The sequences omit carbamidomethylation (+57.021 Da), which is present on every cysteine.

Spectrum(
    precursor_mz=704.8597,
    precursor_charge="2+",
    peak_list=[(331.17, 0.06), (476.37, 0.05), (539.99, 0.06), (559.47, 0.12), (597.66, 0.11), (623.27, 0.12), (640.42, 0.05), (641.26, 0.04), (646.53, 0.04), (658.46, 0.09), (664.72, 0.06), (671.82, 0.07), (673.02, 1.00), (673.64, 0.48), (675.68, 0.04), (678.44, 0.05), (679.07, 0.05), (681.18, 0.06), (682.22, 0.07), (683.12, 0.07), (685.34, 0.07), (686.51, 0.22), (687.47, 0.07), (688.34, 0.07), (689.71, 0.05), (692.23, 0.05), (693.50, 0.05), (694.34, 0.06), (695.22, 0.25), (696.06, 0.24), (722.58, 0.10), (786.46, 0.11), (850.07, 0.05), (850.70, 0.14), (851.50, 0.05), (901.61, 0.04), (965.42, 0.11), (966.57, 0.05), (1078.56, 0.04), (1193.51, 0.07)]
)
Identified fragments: y4 at 476.37 | y5 +M(+15.99) at 623.27 | y6 +V at 722.58 | y7 +K at 850.70 | y8 +D at 965.42 | y9 +L at 1078.56 | y9++ at 539.99 | y10++ +D at 597.66 | b3 +SQD at 331.17 | b5 +LD at 559.47 | b7 +KV at 786.46 | y8 13C at 966.57
What it could be:
* SQDLDKVM(+15.99)STLR | high, 99%
Modified residues: oxidation on M8
Theoretical neutral mass: 1407.7028 Da
Precursor mass error: +1.5 ppm
Explained intensity: 23%
Bond coverage: 7 of 11
Stretches of unproven order: S1-Q2, S9-R12

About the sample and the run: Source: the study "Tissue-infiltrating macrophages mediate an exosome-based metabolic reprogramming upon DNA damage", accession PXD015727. Organism(s): Mus musculus. Sample details: run type: fraction series; material: bone marrow-derived macrophage conditioned medium; medium: serum-free medium; time: 24 hours culture; extract: SDS-PAGE gel slices, in-gel trypsin digest. Enzyme: trypsin. The experiment used LTQ Orbitrap as its mass spectrometer. Fragment m/z values are accurate only to about 0.5.